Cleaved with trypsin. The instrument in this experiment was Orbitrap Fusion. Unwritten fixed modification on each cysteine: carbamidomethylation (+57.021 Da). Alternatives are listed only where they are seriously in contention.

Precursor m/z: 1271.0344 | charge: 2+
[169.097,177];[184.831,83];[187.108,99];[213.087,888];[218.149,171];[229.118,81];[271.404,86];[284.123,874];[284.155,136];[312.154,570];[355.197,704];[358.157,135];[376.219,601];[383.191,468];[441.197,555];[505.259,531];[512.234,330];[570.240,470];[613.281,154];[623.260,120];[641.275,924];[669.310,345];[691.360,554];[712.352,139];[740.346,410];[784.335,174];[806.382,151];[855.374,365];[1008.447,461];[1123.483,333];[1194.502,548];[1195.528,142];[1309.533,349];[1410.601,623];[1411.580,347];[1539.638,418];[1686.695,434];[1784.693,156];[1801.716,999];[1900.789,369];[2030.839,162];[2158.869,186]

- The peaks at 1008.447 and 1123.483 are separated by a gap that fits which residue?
  The gap equals 115.036 and corresponds to aspartate (D), which has a residue mass of 115.027.

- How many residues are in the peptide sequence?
  Residues: 24.

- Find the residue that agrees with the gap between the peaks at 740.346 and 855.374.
  The two peaks differ by 115.028; this matches aspartate (D), residue mass 115.027.

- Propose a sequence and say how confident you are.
  #1 APDVEEVDFETDADSDDSVEGTAK, probability 99%

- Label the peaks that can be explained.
  169.097 → b2
187.108 → int. SV
213.087 → int. PD
218.149 → y2
229.118 → int. VE
284.123 → b3
312.154 → int. PDV
355.197 → a4
358.157 → int. VEE
376.219 → y4
383.191 → b4
441.197 → int. PDVE
505.259 → y5
512.234 → b5
570.240 → int. PDVEE
613.281 → a6
623.260 → b6-H2O
641.275 → b6
669.310 → int. PDVEEV
691.360 → y7
712.352 → a7
740.346 → b7
806.382 → y8
855.374 → b8
1008.447 → y10
1123.483 → y11
1194.502 → y12
1309.533 → y13
1539.638 → y15
1686.695 → y16
1784.693 → y17-NH3
1801.716 → y17
1900.789 → y18
2158.869 → y20

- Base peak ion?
  Peak at m/z 1801.716, assigned y17: the last 17 residues (DFETDADSDDSVEGTAK), charge 1+.

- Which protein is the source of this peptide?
  HemY domain protein (SPO3851, Q5LLS0, Ruegeria pomeroyi), residues 459 to 482.

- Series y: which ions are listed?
  y2, y4, y5, y7, y8, y10, y11, y12, y13, y15, y16, y17, y18 and y20.

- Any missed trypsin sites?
  None.